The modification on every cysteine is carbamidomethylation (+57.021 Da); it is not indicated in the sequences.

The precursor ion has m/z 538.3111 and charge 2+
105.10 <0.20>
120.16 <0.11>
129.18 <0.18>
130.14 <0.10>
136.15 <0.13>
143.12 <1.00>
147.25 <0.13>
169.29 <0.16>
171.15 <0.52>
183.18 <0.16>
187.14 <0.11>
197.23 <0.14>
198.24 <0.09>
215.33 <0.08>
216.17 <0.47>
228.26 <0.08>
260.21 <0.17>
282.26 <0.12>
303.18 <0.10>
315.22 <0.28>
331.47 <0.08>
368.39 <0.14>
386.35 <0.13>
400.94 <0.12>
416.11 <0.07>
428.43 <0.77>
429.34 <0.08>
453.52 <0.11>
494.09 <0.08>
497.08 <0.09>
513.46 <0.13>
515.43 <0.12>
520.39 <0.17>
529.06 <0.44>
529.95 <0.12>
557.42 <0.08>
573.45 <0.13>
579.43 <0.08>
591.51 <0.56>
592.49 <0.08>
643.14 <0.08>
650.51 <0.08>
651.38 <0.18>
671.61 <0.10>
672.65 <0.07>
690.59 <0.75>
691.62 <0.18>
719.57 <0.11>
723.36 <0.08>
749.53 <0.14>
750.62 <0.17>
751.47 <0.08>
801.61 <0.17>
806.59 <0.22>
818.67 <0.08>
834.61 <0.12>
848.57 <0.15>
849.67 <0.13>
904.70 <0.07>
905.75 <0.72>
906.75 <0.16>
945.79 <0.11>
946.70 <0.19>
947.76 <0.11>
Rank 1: AVSQVYPALK
Probability: 99%
Other contenders: none
Mods: none; Chemical formula: C50H82N12O14; Matched intensity: 55%; Organism: Deinococcus radiodurans
Ions assigned:
129.18,y(1)-H2O
136.15,Y immonium
143.12,a(2)
147.25,y(1)
171.15,b(2)
260.21,y(2)
331.47,y(3)
368.39,b(4)-H2O
386.35,b(4)
428.43,y(4)
429.34,y(4)+i
453.52,y(8)²⁺
494.09,y(9)-H2O²⁺
529.06,prec-H2O²⁺
591.51,y(5)
592.49,y(5)+i
690.59,y(6)
691.62,y(6)+i
801.61,y(7)-NH3
818.67,y(7)
905.75,y(8)
906.75,y(8)+i

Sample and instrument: The sample originates from Deinococcus radiodurans R1 = ATCC 13939 = DSM 20539. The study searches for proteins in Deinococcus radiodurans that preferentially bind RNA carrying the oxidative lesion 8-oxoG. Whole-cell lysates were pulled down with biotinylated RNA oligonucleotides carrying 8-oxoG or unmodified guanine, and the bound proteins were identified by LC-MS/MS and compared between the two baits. The sample: strain: R1 (ATCC 13939); material: whole-cell lysate; genotype: wild type; treatment: 8-oxoG-modified RNA bait; medium: TGY; time: harvested at OD600 0.8; extract: RNA affinity pull-down eluate. The proteins were cleaved with trypsin. The method of fragmentation was HCD. The fragment scans are low resolution (about ±0.5 m/z).